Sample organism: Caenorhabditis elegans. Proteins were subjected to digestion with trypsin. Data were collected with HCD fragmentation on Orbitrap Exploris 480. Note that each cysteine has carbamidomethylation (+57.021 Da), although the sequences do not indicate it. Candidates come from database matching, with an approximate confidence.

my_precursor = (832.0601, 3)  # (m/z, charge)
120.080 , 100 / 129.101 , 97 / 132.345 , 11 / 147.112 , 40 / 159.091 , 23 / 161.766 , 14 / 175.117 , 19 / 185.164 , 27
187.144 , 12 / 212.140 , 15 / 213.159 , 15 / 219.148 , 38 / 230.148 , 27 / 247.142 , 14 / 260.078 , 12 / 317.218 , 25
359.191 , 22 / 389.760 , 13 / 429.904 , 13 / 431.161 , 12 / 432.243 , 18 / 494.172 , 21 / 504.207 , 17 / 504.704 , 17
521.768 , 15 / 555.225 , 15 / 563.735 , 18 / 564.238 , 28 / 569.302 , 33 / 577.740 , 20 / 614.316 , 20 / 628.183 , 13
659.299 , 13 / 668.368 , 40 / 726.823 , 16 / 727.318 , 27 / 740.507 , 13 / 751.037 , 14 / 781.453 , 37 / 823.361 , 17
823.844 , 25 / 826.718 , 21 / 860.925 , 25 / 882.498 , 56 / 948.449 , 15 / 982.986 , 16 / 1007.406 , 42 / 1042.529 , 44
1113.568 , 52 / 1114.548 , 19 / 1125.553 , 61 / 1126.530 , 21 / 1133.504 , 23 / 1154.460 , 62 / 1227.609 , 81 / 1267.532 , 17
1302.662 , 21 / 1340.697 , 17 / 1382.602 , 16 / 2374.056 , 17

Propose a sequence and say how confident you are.
* TKEEEM[+15.9949]NEFINACTLVHDAVK (99%)

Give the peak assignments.
- 120.080: imm. F
- 129.101: y1-H2O
- 147.112: y1
- 185.164: internal LV-CO
- 212.140: b2-H2O
- 213.159: internal LV
- 230.148: b2
- 317.218: y3
- 359.191: b3
- 431.161: b7-NH3^2+
- 432.243: y4
- 504.207: b8^2+
- 504.704: b8^2+ 13C
- 521.768: y9^2+
- 569.302: y5
- 577.740: b9^2+
- 614.316: y11^2+
- 668.368: y6
- 726.823: b12^2+
- 727.318: b12^2+ 13C
- 781.453: y7
- 882.498: y8
- 1042.529: y9
- 1113.568: y10
- 1154.460: b9
- 1227.609: y11
- 1267.532: b10
- 1340.697: y12

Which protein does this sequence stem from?
Alpha-catenin-like protein hmp-1 (hmp-1, P90947), residues 612 to 632.

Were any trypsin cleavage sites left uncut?
1, C-terminal to K2.